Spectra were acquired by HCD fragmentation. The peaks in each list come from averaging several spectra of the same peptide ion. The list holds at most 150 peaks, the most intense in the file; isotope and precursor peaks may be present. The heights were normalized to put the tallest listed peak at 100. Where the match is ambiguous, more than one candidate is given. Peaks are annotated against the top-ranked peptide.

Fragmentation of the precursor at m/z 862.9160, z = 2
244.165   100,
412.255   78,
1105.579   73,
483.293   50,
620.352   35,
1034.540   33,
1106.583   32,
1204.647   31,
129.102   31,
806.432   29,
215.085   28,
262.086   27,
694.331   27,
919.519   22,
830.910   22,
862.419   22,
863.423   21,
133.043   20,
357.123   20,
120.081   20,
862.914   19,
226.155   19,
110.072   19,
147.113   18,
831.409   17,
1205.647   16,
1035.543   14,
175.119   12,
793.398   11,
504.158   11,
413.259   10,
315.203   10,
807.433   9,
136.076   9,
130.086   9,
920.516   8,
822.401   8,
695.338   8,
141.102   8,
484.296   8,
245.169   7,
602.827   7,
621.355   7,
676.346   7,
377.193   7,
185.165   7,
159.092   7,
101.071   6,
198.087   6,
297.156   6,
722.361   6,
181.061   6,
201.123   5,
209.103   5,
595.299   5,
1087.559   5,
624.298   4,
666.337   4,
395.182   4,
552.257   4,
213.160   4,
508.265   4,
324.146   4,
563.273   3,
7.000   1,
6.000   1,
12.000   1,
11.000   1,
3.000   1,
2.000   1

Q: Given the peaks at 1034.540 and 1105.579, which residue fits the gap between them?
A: Gap: 71.039 | Match: alanine (A) | Residue mass: 71.037

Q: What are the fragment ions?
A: y1 +K at 147.113, y2 +P at 244.165, y3 +A at 315.203, y4 +P at 412.255, y5 +A at 483.293, y6 +H at 620.352, y7 +W at 806.432, y8 +L at 919.519, y9 +D at 1034.540, y10 +A at 1105.579, y11 +V at 1204.647, y11++ at 602.827, y12++ +M(+15.99) at 676.346, y1-H2O at 129.102, y1-NH3 at 130.086, y2-H2O at 226.155, y10-H2O at 1087.559, b3-NH3 at 357.123, b4-NH3 at 504.158, a1 at 133.043, precursor-CH4SO++ at 830.910, precursor++ at 862.914, int(HA) at 209.103, int(NM(+15.99)) at 262.086, int(WH) at 324.146, int(HAPA) at 377.193, int(WHA) at 395.182, int(LWHA) at 508.265, int(DLWH) at 552.257, imm. H at 110.072, imm. W at 159.092, y2 iso1 at 245.169, y4 iso1 at 413.259, y5 iso1 at 484.296, y6 iso1 at 621.355, y7 iso1 at 807.433, precursor-CH4SO++ iso1 at 831.409, precursor++ iso1 at 863.423, y8 iso1 at 920.516, y9 iso1 at 1035.543, y10 iso1 at 1106.583, y11 iso1 at 1205.647

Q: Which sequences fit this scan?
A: C(+57.02)VNM(+15.99)VADLWHAPAPK [99%]

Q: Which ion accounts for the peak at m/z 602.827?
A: Peak at m/z 602.827, assigned y11++: the last 11 residues (VADLWHAPAPK), charge 2+.